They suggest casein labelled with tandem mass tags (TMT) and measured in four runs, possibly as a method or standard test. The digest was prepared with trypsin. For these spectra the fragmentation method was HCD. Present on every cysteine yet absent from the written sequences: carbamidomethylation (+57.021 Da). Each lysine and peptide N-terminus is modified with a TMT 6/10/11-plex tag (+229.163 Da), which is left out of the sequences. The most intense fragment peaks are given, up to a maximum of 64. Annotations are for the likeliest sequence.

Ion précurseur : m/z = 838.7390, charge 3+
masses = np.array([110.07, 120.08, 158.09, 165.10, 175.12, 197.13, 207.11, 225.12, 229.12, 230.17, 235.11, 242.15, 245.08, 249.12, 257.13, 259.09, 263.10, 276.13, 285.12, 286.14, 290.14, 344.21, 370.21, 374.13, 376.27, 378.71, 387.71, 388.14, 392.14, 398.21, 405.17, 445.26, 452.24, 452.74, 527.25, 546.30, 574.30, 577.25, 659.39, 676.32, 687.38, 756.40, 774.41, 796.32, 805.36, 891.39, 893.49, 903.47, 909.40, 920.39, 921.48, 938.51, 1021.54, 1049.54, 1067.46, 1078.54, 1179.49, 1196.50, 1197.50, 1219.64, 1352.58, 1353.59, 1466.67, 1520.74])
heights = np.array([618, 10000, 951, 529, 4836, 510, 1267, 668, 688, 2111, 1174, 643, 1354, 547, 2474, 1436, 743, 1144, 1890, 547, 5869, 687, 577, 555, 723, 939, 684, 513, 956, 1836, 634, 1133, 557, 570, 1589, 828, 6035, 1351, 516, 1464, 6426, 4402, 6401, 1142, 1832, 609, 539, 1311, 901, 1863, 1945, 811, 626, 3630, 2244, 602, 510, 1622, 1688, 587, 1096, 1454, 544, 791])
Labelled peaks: 120.08 [F immonium]; 158.09 [y1-NH3+]; 175.12 [y1+]; 207.11 [int(SF-CO)]; 229.12 [int(VE)]; 230.17 [whole tag]; 235.11 [int(SF)]; 242.15 [int(QL)]; 245.08 [int(DE)]; 263.10 [int(FD)]; 276.13 [int(FQ)]; 286.14 [int(GVE)]; 290.14 [y2+]; 344.21 [b1+]; 374.13 [int(EFD-H2O)]; 388.14 [y3-NH3+]; 392.14 [int(EFD)]; 405.17 [y3+]; 445.26 [b2+]; 546.30 [a3+]; 574.30 [b3+]; 577.25 [y5+]; 659.39 [a4+]; 676.32 [y6+]; 687.38 [b4+]; 756.40 [b5-H2O+]; 774.41 [b5+]; 805.36 [y7+]; 893.49 [a6+]; 903.47 [b6-H2O+]; 920.39 [y8+]; 921.48 [b6+]; 1021.54 [a7+]; 1049.54 [b7+]; 1067.46 [y9+]; 1196.50 [y10+]; 1197.50 [y10+ M+1]; 1219.64 [b9+]; 1352.58 [y12+]; 1353.59 [y12+ M+1]
Match: NTEISFQLGVEFDEVTADDR (firm)
Calculated monoisotopic mass: 2513.2125 Da
Intensity explained: 79%
Bonds covered: 18 of 19
Precursor neutral mass: 2513.195 Da
Order taken from the database: T16-A17